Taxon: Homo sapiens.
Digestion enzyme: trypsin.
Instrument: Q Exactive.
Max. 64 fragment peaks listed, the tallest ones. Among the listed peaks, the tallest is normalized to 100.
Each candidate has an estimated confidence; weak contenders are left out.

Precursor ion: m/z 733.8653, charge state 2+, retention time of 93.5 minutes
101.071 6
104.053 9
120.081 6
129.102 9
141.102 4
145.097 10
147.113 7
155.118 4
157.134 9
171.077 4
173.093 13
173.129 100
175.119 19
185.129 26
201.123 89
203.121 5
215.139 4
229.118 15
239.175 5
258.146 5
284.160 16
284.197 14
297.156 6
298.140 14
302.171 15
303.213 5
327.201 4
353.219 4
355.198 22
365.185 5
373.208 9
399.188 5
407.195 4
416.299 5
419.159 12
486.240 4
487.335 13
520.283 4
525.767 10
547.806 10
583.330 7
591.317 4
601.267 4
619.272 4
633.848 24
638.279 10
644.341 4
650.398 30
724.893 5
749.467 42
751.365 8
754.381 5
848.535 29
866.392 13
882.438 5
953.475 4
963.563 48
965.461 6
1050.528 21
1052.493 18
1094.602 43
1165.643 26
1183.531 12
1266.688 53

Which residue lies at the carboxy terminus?
K, that is, lysine.

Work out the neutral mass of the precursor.
1465.716 Da, found by subtracting 1.00728 from the m/z and multiplying the difference by 2.

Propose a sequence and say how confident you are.
DLSTPAQYALMEK, 0.99

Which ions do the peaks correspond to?
101.07 imm Q; 104.05 imm M; 129.10 y1-H2O; 147.11 y1; 201.12 a2; 229.12 b2; 258.15 y2-H2O; 297.16 internal PAQ; 298.14 b3-H2O; 399.19 b4-H2O; 407.20 y3; 520.28 y4; 525.77 y9²⁺; 591.32 y5; 644.34 internal PAQYAL; 754.38 y6; 882.44 y7; 953.48 y8; 1050.53 y9
Likely interfering peptide: TVTAMDVVYALKR, charge 2, m/z 733.91; its peaks: 175.12 y1; 302.17 b3; 303.21 y2; 373.21 b4; 416.30 y3; 487.34 y4; 619.27 b6; 650.40 y5; 749.47 y6; 848.54 y7; 963.56 y8; 1094.60 y9; 1165.64 y10; 1266.69 y11